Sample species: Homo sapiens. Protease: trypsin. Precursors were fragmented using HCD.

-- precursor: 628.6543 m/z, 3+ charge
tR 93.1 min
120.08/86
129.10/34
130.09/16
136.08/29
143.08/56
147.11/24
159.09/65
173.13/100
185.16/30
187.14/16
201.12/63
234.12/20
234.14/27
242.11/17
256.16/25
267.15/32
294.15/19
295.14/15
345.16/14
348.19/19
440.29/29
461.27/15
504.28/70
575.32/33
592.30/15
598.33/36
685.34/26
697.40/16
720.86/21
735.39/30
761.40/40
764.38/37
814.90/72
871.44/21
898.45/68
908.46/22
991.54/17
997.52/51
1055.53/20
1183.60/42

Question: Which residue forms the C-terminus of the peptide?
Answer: The residue is lysine (K).

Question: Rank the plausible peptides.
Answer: {"(carb)-VITSAWWVYHHQVSK": 0.99}

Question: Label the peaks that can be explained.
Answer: 129.10 = y1-H2O+; 130.09 = y1-NH3+; 136.08 = immonium Y; 143.08 = b1+; 147.11 = y1+; 159.09 = immonium W; 234.14 = y2+; 256.16 = b2+; 345.16 = SAW internal; 461.27 = y4+; 592.30 = y9++; 598.33 = y5+; 685.34 = y10++; 720.86 = y11++; 735.39 = y6+; 764.38 = y12++; 814.90 = y13++; 871.44 = y14++; 898.45 = y7+; 997.52 = y8+; 1183.60 = y9+
Probably mixed in: TVFFWAPIM(ox)K (2+), giving 201.12 = b2+; 294.15 = y2+; 348.19 = b3+; 504.28 = y4+; 575.32 = y5+; 761.40 = y6+